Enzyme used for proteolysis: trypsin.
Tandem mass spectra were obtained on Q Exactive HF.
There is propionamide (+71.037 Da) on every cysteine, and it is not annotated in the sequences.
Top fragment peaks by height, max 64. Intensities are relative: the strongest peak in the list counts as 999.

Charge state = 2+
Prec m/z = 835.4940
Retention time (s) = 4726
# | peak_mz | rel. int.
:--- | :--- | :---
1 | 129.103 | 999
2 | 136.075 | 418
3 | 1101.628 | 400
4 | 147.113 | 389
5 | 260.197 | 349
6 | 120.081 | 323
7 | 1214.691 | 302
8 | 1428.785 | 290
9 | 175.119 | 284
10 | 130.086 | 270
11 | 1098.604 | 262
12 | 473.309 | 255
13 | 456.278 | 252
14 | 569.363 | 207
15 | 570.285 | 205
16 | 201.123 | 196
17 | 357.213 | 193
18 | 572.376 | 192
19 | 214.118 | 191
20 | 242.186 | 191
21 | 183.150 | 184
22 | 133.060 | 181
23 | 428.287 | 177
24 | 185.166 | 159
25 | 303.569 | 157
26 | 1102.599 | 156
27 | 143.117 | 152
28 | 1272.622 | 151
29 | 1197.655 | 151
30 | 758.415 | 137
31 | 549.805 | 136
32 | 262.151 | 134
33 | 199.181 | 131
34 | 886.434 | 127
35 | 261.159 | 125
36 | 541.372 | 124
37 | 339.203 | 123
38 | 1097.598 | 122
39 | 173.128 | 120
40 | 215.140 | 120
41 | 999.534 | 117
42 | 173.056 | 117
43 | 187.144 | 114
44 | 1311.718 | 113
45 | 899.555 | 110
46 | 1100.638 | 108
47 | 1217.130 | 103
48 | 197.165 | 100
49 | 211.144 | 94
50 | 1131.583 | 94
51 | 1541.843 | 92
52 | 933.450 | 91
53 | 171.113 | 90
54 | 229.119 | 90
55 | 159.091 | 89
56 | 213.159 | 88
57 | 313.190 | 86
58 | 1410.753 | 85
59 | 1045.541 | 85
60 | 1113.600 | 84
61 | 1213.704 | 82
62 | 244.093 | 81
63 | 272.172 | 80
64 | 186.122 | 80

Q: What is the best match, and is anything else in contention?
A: KLDVLSN(deam)DLVVNVLK [95%]

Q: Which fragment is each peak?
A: y1-H2O at 129.103, y1-NH3 at 130.086, y1 at 147.113, b2 at 242.186, y2 at 260.197, internal-VVN at 313.190, b3-H2O at 339.203, b3 at 357.213, a4 at 428.287, b4 at 456.278, y4 at 473.309, a5 at 541.372, b10++ at 549.805, b5 at 569.363, y5 at 572.376, y8 at 899.555, b9 at 999.534, b10 at 1098.604, y10 at 1101.628, b11 at 1197.655, y11 at 1214.691, b12 at 1311.718, y13 at 1428.785

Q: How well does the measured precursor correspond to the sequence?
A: The mass error is +4.3 ppm, as the calculated m/z is 835.4904.

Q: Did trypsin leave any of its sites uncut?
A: missed=1; after K1.